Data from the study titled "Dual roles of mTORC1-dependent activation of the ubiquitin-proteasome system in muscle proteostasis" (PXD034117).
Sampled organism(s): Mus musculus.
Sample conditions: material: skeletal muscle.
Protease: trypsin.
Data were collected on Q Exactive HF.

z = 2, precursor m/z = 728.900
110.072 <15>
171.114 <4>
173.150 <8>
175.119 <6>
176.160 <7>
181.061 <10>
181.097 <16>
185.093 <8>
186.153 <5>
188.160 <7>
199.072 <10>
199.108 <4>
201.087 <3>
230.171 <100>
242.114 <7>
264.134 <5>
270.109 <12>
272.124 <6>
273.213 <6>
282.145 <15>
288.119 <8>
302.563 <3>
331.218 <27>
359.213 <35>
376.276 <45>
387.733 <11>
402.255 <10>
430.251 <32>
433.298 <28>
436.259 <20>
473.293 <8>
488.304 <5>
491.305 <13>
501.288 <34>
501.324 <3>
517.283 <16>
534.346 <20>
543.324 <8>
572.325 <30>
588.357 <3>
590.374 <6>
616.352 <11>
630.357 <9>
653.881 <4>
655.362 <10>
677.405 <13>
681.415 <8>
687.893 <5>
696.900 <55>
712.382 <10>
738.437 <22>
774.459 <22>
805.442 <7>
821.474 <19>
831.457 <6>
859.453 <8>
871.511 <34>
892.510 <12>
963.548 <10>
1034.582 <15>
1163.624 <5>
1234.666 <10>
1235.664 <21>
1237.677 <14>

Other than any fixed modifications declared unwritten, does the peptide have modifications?
Yes, as follows: a TMT 6/10/11-plex tag on the N-terminus, oxidation on M5 and a TMT 6/10/11-plex tag on K10.

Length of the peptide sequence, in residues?
Length: 10 residues.

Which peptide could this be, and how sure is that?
{"(+229.16)-EAAAM(+15.99)GFTGK(+229.16)": "99%"}

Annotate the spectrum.
230.171 tag ion
331.218 a1
359.213 b1
376.276 y1
402.255 a2
430.251 b2
433.298 y2
473.293 a3
501.288 b3
534.346 y3
572.325 b4
655.362 b5-CH4SO
681.415 y4
696.900 prec-CH4SO++
712.382 b6-CH4SO
738.437 y5
821.474 y6-CH4SO
859.453 b7-CH4SO
892.510 y7-CH4SO
963.548 y8-CH4SO
1034.582 y9-CH4SO

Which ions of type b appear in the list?
b1, b2, b3 and b4.

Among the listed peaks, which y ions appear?
y1, y2, y3, y4 and y5.

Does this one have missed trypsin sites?
Missed cleavages: none.